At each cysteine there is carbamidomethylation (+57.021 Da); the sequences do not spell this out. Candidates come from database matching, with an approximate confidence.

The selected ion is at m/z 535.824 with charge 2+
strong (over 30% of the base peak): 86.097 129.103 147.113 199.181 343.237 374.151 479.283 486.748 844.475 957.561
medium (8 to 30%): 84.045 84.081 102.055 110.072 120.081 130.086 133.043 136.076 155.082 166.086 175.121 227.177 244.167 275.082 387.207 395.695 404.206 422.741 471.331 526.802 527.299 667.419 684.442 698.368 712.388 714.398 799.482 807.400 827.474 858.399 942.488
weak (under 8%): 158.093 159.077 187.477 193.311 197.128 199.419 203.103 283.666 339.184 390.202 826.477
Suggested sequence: ILCNVKPVK
Certainty: near certain
Could also be: none found
PTMs: only the fixed ones; Formula: C48H87N13O12S; Share of listed intensity explained: 65%; Bond coverage: 6 of 8; Taxon: Toxoplasma gondii; Order not fixed by the main ion series: N4-V5, P7-V8
Peak labels: 147.113 is y1 | 343.237 is y3 | 471.331 is y4 | 684.442 is y6 | 844.475 is y7 | 422.741 is y7++ | 957.561 is y8 | 479.283 is y8++ | 227.177 is b2 | 387.207 is b3 | 129.103 is y1-H2O | 130.086 is y1-NH3 | 667.419 is y6-NH3 | 199.181 is a2 | 197.128 is int PV | 275.082 is int CN | 374.151 is int CNV | 84.081 is K-NH3 immonium | 86.097 is L/I immonium | 133.043 is C(cam) immonium

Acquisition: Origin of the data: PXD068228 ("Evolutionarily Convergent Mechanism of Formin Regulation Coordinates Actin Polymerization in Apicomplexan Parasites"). Organism(s): Toxoplasma gondii ME49. Conditions of this sample: strain: ME49; extract: in-gel tryptic digest. The peptides result from digestion with trypsin. The experiment used Orbitrap Eclipse as its mass spectrometer.